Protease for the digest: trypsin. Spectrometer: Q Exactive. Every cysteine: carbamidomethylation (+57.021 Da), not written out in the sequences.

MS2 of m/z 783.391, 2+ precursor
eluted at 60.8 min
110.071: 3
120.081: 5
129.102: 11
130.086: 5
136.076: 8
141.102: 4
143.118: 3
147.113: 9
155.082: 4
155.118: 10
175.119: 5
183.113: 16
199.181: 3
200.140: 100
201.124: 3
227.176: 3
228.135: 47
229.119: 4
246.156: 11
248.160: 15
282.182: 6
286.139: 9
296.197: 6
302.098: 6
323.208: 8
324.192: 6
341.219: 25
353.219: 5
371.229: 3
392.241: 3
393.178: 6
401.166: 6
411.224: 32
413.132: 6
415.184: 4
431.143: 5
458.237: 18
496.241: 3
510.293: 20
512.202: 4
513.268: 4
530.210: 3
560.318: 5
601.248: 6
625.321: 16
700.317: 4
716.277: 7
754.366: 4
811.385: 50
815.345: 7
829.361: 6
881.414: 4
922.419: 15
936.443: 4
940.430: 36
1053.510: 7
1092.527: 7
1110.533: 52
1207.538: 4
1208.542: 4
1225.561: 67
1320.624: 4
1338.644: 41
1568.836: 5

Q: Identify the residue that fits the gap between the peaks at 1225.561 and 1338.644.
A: Difference 113.083, in line with leucine or isoleucine (L/I) (residue mass 113.084).

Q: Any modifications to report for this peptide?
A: Yes; formylation on T7.

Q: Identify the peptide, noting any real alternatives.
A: NLLDGLT[Formyl]GEDVYTK
Probability correct: 0.90

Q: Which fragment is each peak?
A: 129.102: y1-H2O, 130.086: y1-NH3, 136.076: imm Y, 147.113: y1, 199.181: LL-CO internal, 200.140: a2, 201.124: LD-CO internal, 227.176: LL internal, 228.135: b2, 229.119: LD internal, 248.160: y2, 286.139: LDG internal, 302.098: GED internal, 323.208: b3-H2O, 324.192: b3-NH3, 341.219: b3, 401.166: GEDV internal, 411.224: y3, 415.184: DGLT[Formyl] internal, 431.143: T[Formyl]GED internal, 496.241: b5-NH3, 510.293: y4, 513.268: b5, 625.321: y5, 754.366: y6, 811.385: y7, 922.419: y8-H2O, 940.430: y8, 1053.510: y9, 1092.527: y10-H2O, 1110.533: y10, 1208.542: y11-NH3, 1225.561: y11, 1320.624: y12-H2O, 1338.644: y12